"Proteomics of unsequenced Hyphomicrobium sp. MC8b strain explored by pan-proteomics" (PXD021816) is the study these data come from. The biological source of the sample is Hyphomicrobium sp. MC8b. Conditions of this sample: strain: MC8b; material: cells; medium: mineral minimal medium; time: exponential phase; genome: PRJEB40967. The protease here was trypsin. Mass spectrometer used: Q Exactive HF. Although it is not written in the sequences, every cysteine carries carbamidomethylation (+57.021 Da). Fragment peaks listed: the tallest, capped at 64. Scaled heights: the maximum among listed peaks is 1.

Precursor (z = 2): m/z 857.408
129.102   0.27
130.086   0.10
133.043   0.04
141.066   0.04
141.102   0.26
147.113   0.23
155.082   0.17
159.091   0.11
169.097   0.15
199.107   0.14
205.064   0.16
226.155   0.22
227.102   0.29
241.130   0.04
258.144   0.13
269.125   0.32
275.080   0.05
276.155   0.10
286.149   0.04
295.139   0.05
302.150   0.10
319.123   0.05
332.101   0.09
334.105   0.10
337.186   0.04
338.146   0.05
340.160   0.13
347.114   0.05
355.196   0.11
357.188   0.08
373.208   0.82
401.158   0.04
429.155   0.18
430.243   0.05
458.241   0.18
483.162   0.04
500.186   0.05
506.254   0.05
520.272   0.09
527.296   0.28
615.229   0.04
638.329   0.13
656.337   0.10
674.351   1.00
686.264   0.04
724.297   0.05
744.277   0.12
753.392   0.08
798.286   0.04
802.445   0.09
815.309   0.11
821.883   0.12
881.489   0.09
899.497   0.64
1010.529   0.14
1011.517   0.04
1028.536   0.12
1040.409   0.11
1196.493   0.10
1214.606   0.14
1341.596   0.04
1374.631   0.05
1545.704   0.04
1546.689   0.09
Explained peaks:
129.10	y1-H2O
130.09	y1-NH3
133.04	imm. C(cam)
141.10	a2
147.11	y1
155.08	int PG
159.09	imm. W
169.10	b2
199.11	int EP-CO
226.16	int PK
227.10	int EP
258.14	y2-H2O
269.13	int PGN
275.08	int NC
276.16	y2
302.15	int PGF
319.12	int CW-CO
332.10	int GNC
340.16	b4
347.11	int CW
355.20	y3-H2O
373.21	y3
429.16	int PGNC
430.24	int KPGF
483.16	b5-NH3
500.19	b5
506.25	y9-NH3(2+)
520.27	y4
527.30	int PKPGF
615.23	int PGNCW
656.34	y6-H2O
674.35	y6
686.26	b6
744.28	int PGNCWE
798.29	b7-NH3
802.45	y7
815.31	b7
821.88	y14(2+)
881.49	y8-H2O
899.50	y8
1010.53	y9-H2O
1011.52	y9-NH3
1028.54	y9
1214.61	y10
1341.60	b12
1374.63	y11
1545.70	y13
Interpretation: APGNCWEPKPGFPEK
How sure: 99%
PTMs: only the fixed ones
Formula: C78H112N20O22S
Share of listed intensity explained: 84%
Cleavages seen: 12 of 14
Neutral mass: 1712.801 Da